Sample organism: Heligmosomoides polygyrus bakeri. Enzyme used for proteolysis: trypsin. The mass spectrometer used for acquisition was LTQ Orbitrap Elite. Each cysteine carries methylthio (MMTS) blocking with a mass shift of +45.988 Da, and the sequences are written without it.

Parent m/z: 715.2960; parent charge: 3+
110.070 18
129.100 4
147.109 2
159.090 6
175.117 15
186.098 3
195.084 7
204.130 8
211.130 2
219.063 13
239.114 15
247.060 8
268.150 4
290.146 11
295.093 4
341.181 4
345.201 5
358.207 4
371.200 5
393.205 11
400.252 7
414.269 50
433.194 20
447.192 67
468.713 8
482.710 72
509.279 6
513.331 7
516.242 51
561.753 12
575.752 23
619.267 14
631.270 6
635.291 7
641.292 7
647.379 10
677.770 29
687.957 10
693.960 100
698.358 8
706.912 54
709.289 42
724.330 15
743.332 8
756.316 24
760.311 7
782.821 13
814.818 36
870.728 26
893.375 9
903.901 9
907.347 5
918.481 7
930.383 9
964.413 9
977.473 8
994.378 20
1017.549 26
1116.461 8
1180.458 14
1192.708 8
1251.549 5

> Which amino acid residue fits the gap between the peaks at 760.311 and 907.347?
Difference 147.036, in line with methionine (M) with oxidation (residue mass 147.035).

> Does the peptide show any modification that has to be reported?
Yep: oxidation on M11.

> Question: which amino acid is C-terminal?
Arginine, written R.

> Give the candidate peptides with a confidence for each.
REEPEDHAWSM[+15.9949]EDPEDR
Est. probability: 90%

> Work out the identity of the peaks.
110.07 -> immonium H, 159.09 -> immonium W, 175.12 -> y1, 290.15 -> y2, 447.19 -> b7^2+, 482.71 -> b8^2+, 516.24 -> y4, 575.75 -> b9^2+, 619.27 -> b10^2+, 631.27 -> y5, 641.29 -> b5, 693.96 -> precursor-CH4SO^3+, 709.29 -> precursor-H2O^3+, 756.32 -> b6, 760.31 -> y6, 814.82 -> b13^2+, 893.38 -> b7, 907.35 -> y7, 930.38 -> y8-CH4SO, 964.41 -> b8, 994.38 -> y8, 1116.46 -> y9-CH4SO, 1180.46 -> y9

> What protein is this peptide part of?
Secreted protein (HPBE_LOCUS10656, A0A183FRZ5), residues 25 to 41; the same sequence is also encoded elsewhere (other genes: 1).

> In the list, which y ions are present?
y1, y2, y4, y5, y6, y7, y8 and y9.

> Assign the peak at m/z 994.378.
The m/z 994.378 peak is y8, meaning the last 8 residues (SMEDPEDR), charge 1+.